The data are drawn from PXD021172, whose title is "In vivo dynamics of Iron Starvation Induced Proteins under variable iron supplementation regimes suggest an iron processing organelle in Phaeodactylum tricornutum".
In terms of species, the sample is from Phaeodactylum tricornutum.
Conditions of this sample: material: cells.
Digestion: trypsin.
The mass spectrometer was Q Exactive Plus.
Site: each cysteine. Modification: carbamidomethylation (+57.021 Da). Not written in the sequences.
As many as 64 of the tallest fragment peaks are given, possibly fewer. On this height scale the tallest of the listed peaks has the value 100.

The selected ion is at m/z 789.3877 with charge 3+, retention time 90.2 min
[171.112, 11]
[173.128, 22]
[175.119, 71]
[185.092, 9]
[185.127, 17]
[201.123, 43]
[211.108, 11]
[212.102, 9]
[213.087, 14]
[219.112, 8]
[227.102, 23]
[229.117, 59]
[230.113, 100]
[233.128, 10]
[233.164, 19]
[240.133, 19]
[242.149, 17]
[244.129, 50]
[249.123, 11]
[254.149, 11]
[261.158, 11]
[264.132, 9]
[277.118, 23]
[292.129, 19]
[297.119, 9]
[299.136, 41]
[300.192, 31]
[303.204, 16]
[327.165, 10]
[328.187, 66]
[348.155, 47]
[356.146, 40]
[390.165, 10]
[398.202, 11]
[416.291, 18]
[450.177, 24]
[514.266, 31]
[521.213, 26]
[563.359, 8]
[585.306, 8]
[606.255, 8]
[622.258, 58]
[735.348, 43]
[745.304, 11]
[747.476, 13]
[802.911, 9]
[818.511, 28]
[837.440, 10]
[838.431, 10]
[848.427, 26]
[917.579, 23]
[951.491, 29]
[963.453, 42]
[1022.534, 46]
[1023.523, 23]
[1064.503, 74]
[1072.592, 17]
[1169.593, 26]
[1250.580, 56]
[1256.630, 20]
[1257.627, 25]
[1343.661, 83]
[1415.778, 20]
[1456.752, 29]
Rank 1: SAASVFEAFLSSFANYEELKR
Probability correct: 0.90
Formula: C108H160N26O34; Theoretical neutral mass: 2365.1590 Da; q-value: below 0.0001; Taxon: Phaeodactylum tricornutum; Residues whose order the peaks leave open: S1-A3, S4-F9, Y16-E18, L19-K20
Peak identities:
- y1+, 175.119
- b3-H2O+, 212.102
- b3+, 230.113
- b4-H2O+, 299.136
- internal FEA, 348.155
- b5-H2O+, 398.202
- y3+, 416.291
- y9++, 585.306
- y6+, 837.440
- y7+, 951.491
- y8+, 1022.534
- b10+, 1023.523
- y9+, 1169.593
- y10+, 1256.630
- y10+ isotope, 1257.627
- y11+, 1343.661
- y12+, 1456.752